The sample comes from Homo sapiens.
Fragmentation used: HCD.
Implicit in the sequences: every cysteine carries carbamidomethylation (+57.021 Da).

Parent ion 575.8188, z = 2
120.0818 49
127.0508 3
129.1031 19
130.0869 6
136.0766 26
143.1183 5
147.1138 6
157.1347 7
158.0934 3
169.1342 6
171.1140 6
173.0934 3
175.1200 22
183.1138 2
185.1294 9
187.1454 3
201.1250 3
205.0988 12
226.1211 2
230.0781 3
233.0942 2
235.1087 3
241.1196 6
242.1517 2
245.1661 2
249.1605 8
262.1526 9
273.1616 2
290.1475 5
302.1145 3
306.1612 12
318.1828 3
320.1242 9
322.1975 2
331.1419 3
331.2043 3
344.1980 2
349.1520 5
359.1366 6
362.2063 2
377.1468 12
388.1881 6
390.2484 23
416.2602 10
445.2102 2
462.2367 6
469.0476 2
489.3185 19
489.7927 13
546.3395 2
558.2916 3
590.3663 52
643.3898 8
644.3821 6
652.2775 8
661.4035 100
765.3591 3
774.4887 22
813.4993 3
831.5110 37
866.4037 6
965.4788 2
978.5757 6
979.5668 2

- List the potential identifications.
  - GDFGLATVKSR | secure, 99%

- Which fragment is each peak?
  120.0818 [imm(F)], 143.1183 [internal-GL-CO], 157.1347 [internal-LA-CO], 158.0934 [y1-NH3], 171.1140 [internal-GL], 173.0934 [internal-AT], 175.1200 [y1], 183.1138 [internal-TV-H2O], 185.1294 [internal-LA], 201.1250 [internal-TV], 205.0988 [internal-FG], 242.1517 [internal-GLA], 262.1526 [y2], 302.1145 [b3-H2O], 318.1828 [internal-FGL], 320.1242 [b3], 322.1975 [y6-H2O^2], 331.2043 [y6^2], 349.1520 [a4], 359.1366 [b4-H2O], 377.1468 [b4], 390.2484 [y3], 416.2602 [y8^2], 489.3185 [y4], 489.7927 [y9^2], 590.3663 [y5], 643.3898 [y6-H2O], 644.3821 [y6-NH3], 661.4035 [y6], 774.4887 [y7], 813.4993 [y8-H2O], 831.5110 [y8], 978.5757 [y9]